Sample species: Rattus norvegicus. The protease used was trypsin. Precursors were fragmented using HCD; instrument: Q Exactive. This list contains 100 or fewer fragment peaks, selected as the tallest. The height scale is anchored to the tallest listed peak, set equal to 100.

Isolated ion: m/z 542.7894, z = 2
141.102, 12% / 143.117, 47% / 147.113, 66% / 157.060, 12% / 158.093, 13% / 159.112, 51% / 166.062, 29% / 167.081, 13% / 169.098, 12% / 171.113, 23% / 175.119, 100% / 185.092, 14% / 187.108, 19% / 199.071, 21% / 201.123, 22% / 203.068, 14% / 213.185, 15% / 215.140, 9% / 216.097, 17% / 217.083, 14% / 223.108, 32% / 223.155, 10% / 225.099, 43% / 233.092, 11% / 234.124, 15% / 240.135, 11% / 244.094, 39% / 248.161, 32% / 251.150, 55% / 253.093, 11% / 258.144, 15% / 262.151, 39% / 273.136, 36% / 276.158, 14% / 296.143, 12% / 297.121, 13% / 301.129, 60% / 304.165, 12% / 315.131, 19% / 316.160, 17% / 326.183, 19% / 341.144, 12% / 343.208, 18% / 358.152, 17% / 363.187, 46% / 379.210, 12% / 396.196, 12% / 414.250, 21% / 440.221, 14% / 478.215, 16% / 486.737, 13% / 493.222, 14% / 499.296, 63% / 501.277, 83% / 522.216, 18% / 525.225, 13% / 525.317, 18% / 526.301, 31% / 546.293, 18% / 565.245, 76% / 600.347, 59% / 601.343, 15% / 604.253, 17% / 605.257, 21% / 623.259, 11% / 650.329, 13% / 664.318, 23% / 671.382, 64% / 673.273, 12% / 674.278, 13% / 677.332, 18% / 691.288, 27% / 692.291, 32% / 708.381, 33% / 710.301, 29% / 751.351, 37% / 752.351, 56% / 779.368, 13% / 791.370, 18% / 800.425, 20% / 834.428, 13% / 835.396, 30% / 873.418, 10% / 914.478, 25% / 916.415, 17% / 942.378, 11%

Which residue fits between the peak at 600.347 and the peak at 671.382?
The spacing of 71.035 matches alanine (A), whose residue mass is 71.037.

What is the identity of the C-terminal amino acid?
Residue: arginine (R).

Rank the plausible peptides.
* GINEAVSAPAR	99%

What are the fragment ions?
a2 143.117
y1-NH3 158.093
b2 171.113
y1 175.119
internal APA 240.135
internal AVS 258.144
internal NEA-H2O 297.121
internal NEA 315.131
y3-NH3 326.183
y3 343.208
y4 414.250
y5 501.277
y6 600.347
y7 671.382
y8 800.425
y9 914.478
Probably mixed in: HYGYTSYSVSDSEK/3 at m/z 541.57, with y1 147.113, b2 301.129, b3 358.152, y3 363.187, y4 478.215, y5 565.245, y6 664.318, y7 751.351